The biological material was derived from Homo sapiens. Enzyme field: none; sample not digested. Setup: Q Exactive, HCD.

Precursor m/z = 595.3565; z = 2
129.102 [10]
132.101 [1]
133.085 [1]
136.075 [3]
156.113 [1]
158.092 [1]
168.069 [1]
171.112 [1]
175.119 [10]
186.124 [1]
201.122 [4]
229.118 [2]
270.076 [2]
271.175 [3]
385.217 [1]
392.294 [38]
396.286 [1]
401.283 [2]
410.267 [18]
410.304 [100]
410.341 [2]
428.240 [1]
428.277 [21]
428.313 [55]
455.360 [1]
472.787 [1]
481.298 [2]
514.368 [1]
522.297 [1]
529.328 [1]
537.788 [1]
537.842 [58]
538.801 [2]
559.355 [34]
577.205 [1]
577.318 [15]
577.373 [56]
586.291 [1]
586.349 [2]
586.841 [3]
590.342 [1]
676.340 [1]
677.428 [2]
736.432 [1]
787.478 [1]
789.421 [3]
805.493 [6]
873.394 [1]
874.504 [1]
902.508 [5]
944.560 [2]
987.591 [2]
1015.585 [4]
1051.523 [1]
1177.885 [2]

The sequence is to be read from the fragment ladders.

The precursor sits at m/z 595.3565 with charge 2+, so the neutral mass is 1188.698 Da.

The y series is read from the C-terminus and starts from water plus a proton (19.018):
y1 175.119: +156.101 = R
y3 401.283: +226.164 = possibly L/I + L/I
y4 514.368: +113.085 = L/I
y5 677.428: +163.060 = Y
y6 805.493: +128.065 = Q
Gap from the last y ion to MH+: 384.21 = residues not identified by this step

b ions read from the N-terminal end; the starting point is a proton (1.007):
b2 229.118: +228.111 = a gap that fits D + L/I, or E + V, or M + P (order open)
b3 385.217: +156.099 = R
b5 676.340: +291.123 = a gap that fits Q + Y (order open)
b6 789.421: +113.081 = L/I
b7 902.508: +113.087 = L/I
b8 1015.585: +113.077 = L/I
From the last b ion to the whole peptide (MH+, less water): 156.11 = R

Partial sequence: [228.111 Da]RQYLLLR. Leu and Ile weigh the same, so both are written L.

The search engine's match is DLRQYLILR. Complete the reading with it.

The gap of 228.111 is DL, calculated 228.111.
Whole peptide: calculated 1188.698 Da, measured 1188.698.

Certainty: 99%
Fragment matches:
Imm-Y: 136.08
y1-NH3: 158.09
y1: 175.12
a2: 201.12
b2: 229.12
y2-NH3: 271.18
b3: 385.22
y3: 401.28
y7-NH3++: 472.79
y7++: 481.30
y4: 514.37
y8-NH3++: 529.33
y8++: 537.84
parent-H2O++: 586.35
parent-NH3++: 586.84
b5: 676.34
y5: 677.43
b6: 789.42
y6: 805.49
a7: 874.50
b7: 902.51
y7-NH3: 944.56
a8: 987.59
b8: 1015.59